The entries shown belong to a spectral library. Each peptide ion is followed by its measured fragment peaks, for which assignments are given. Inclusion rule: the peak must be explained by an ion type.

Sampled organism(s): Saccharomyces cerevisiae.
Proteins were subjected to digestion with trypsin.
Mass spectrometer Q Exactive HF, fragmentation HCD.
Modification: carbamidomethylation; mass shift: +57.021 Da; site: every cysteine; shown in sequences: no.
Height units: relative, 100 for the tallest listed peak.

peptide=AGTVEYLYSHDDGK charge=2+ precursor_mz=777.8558
110.072 58 H immonium
129.102 71 y1-H2O
130.087 23 y1-NH3
136.076 66 Y immonium
147.113 45 y1
204.135 28 y2
212.103 100 b3-H2O
230.114 79 b3
311.172 25 b4-H2O
319.162 25 y3
340.124 22 int(SHD)
368.121 21 int(HDD)
434.187 42 y4
440.213 21 b5-H2O
455.153 23 int(SHDD)
503.190 22 int(YSHD)
553.235 20 y5-H2O
571.247 57 y5
640.267 18 y6-H2O
658.277 74 y6
821.347 66 y7
934.429 38 y8
1097.481 36 y9
1226.536 34 y10
Confidence in the match: 0.99

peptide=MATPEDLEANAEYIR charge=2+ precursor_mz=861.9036
136.075 21 Y immonium
155.082 11 int(AT-H2O)
158.093 8 y1-NH3
171.113 11 int(TP-CO)
173.091 21 int(AT)
175.090 51 a2
175.118 47 y1
181.098 9 int(TP-H2O)
199.108 62 int(TP)
203.085 60 b2
227.102 38 int(PE)
271.176 9 y2-NH3
288.203 10 y2
304.132 26 b3
315.130 8 int(EAN)
342.129 100 int(PED)
443.175 11 int(TPED)
451.269 24 y3
455.212 19 int(PEDL)
580.309 13 y4
584.259 10 int(PEDLE)
651.347 20 y5
765.389 40 y6
836.426 91 y7
947.459 9 y8-H2O
948.447 8 y8-NH3
965.469 80 y8
1078.553 65 y9
1193.579 73 y10
1322.622 43 y11
1419.673 74 y12
Confidence in the match: 0.99